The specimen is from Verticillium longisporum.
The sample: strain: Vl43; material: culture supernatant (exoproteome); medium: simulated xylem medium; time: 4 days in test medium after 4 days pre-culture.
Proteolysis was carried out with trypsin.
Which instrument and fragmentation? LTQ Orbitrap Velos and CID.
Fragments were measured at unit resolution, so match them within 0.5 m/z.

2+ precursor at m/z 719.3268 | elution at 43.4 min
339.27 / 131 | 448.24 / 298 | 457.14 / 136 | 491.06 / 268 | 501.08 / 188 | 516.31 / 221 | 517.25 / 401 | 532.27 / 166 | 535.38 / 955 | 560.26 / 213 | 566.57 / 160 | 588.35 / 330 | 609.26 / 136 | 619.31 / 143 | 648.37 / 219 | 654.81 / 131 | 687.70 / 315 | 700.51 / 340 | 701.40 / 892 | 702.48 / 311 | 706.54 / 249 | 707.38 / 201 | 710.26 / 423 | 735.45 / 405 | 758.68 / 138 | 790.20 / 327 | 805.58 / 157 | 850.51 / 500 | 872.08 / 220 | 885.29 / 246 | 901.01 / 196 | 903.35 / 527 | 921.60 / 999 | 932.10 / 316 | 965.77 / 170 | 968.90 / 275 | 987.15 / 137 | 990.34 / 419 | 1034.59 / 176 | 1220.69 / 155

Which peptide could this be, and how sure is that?
GC[Carbamidomethyl]ADLADSLSC[Carbamidomethyl]LR (high)

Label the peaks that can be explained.
448.24 = y3; 535.38 = y4; 648.37 = y5; 735.45 = y6; 850.51 = y7; 921.60 = y8; 1034.59 = y9; 1220.69 = y11; 517.25 = b5; 588.35 = b6; 790.20 = b8; 903.35 = b9; 990.34 = b10; 566.57 = y10-H2O²⁺; 885.29 = b9-H2O; 560.26 = a6; 710.26 = parent-H2O²⁺

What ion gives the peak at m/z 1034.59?
The ion y9 gives the peak at m/z 1034.59; it corresponds to the last 9 residues (LADSLSCLR), charge 1+.

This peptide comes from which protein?
Carboxylic ester hydrolase (BN1708_010255, A0A0G4KPQ8), residues 267 to 279.

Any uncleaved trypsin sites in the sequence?
No, none.